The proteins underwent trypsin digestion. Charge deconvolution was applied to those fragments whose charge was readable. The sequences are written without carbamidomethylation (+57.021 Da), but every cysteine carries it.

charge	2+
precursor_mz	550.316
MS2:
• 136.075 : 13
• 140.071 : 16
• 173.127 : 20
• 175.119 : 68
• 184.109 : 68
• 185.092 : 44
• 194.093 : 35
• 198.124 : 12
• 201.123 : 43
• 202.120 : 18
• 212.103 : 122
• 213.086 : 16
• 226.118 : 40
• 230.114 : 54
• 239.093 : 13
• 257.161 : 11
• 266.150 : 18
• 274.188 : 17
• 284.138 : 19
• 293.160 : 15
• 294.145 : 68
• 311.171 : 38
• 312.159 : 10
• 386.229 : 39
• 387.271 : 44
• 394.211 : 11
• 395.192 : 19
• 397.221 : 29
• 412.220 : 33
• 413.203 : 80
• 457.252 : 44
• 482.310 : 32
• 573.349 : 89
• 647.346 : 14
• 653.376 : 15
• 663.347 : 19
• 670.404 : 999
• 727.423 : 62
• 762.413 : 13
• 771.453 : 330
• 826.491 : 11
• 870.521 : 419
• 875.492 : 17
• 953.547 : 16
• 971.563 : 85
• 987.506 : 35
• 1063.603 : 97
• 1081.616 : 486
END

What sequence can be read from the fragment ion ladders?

The 2+ precursor ion, m/z 550.316, has neutral mass 1098.617 Da.

y ions in order from the C-terminus, measured from water plus a proton (19.018):
y1 175.119: +156.101 = R
y2 274.188: +99.069 = V
y3 387.271: +113.083 = L/I
y4 573.349: +186.078 = W
y5 670.404: +97.055 = P
y6 771.453: +101.049 = T
y7 870.521: +99.068 = V
y8 971.563: +101.042 = T
Subtracting the last y ion from MH+: 128.06 = Q

Peptide match QTVTPWLVR; calc. mass 1098.619 Da. The mass differences alone cannot distinguish L from I.

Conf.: firm, 99%
Marked peaks: 173.127: TV-28 internal, 175.119: y(1), 201.123: TV internal, 202.120: a(2), 212.103: b(2)-18, 213.086: b(2)-17, 230.114: b(2), 257.161: y(2)-17, 274.188: y(2), 284.138: PW internal, 311.171: b(3)-18, 312.159: b(3)-17, 386.229: y(6)^2, 387.271: y(3), 397.221: PWL internal, 412.220: b(4)-18, 413.203: b(4)-17, 573.349: y(4), 653.376: y(5)-17, 670.404: y(5), 771.453: y(6), 870.521: y(7), 971.563: y(8)